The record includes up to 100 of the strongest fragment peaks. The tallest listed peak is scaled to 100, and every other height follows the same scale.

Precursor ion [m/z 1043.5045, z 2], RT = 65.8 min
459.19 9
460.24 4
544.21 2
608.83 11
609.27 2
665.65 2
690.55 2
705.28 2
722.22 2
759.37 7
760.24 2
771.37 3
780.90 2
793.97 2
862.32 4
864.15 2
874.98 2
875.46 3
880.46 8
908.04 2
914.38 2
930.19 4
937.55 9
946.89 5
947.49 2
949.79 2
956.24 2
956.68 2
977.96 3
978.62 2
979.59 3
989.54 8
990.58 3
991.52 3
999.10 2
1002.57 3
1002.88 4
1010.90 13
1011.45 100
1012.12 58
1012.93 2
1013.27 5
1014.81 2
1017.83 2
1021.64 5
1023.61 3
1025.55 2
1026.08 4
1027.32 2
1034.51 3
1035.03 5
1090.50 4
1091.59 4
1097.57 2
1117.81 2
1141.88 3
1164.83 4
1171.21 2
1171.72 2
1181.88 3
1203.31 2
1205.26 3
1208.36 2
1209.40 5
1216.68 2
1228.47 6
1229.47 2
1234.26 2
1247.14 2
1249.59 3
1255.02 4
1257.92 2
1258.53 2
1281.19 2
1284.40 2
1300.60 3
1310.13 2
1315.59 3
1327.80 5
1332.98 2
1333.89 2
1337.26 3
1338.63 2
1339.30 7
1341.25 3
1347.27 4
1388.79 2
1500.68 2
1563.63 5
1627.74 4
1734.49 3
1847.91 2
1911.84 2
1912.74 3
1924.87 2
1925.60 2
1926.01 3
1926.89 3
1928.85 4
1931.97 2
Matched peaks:
- 459.19: y4
- 759.37: y7 +GQD
- 989.54: y9 +MV
- 1300.60: y12 +PTI
- 1097.57: b7
- 1228.47: b8 +M
- 1327.80: b9 +V
- 1627.74: b12 +GQD
- 1911.84: b15 +GQV
- 760.24: y7 13C
- 990.58: y9 13C
- 1229.47: b8 13C
Best match: (tmtpro)-SSM(ox)C(cam)PTIMVGQDGQVR (0.50)
Measured neutral mass: 2084.994 Da

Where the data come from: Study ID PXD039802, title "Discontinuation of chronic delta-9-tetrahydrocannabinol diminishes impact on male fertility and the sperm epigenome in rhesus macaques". In terms of species, the sample is from Macaca mulatta. Sample conditions: run type: fraction series; material: seminal fluid; mixed conditions: pre-THC, moderate THC, heavy THC and post-discontinuation samples plus pooled reference. Proteins were cut into peptides with trypsin. Acquired on Orbitrap Fusion. The fragment scans are low resolution (about ±0.5 m/z).